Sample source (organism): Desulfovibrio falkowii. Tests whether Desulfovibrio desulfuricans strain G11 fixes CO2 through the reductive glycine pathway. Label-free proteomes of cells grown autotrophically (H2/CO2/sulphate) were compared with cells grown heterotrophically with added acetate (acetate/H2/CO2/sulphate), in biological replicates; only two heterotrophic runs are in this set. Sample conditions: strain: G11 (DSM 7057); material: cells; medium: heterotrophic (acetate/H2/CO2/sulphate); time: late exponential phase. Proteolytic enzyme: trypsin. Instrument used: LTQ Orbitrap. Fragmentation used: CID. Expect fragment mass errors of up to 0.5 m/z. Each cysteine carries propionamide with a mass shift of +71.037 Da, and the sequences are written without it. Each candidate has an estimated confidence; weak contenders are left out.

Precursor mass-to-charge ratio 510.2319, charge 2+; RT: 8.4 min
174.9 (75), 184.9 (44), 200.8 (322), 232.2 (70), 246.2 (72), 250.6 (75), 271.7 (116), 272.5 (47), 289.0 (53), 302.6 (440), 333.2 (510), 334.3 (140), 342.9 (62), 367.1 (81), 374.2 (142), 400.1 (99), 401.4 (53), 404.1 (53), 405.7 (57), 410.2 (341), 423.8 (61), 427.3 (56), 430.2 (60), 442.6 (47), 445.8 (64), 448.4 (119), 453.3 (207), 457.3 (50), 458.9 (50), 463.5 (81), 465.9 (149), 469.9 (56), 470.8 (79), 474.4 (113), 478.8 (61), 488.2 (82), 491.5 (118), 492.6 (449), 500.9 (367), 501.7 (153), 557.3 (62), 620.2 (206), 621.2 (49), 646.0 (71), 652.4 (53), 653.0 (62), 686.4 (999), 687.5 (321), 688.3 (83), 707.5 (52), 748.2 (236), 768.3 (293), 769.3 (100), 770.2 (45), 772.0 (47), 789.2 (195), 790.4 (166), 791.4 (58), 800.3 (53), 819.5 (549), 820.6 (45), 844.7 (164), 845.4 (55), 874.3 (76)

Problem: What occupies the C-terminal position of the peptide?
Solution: Arginine (R)

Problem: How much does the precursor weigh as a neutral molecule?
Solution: Using (m/z − 1.00728) × 2, the mass is 1018.449 Da.

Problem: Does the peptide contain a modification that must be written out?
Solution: Modifications to report: none.

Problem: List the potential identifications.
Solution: AEAQDMQAR (confidence 0.99)

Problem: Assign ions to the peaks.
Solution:
y1 174.9
b2 200.8
y2 246.2
y3 374.2
b4 400.1
y7^2+ 410.2
y4-NH3 488.2
prec-H2O^2+ 500.9
y5 620.2
y5 isotope 621.2
y6 748.2
y7 819.5
y7 isotope 820.6
b8 845.4